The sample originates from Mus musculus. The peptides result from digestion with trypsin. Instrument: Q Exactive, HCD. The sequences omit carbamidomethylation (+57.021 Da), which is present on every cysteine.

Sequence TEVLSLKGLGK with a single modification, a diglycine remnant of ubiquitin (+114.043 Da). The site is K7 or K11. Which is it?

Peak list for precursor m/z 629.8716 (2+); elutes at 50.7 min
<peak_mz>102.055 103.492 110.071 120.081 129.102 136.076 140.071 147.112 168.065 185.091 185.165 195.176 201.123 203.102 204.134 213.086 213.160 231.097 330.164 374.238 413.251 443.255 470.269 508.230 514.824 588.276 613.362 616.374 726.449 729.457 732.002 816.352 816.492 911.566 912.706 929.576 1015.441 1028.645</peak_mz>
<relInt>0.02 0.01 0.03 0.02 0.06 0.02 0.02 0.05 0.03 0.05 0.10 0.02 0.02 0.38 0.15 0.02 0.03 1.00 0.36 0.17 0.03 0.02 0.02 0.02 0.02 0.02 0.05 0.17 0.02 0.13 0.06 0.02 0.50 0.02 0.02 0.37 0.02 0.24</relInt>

Modified at K7: TEVLSLK(gg)GLGK. Looking at y1 at 147.112, y2 at 204.134 and y4 at 374.238, the match is with K7, not with K11.

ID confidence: 0.99
Labelled peaks: y1 at 147.112, y2 at 204.134, y4 at 374.238, y5 at 616.374, y6 at 729.457, y7 at 816.492, y8 at 929.576, y9 at 1028.645, y9^2 at 514.824, b2 at 231.097, b3 at 330.164, y1-H2O at 129.102, y8-H2O at 911.566, b2-H2O at 213.086, a2 at 203.102, int VL-CO at 185.165, int LS at 201.123, int VL at 213.160, int LK(gg)G at 413.251, int K(gg)GLG at 470.269, imm E at 102.055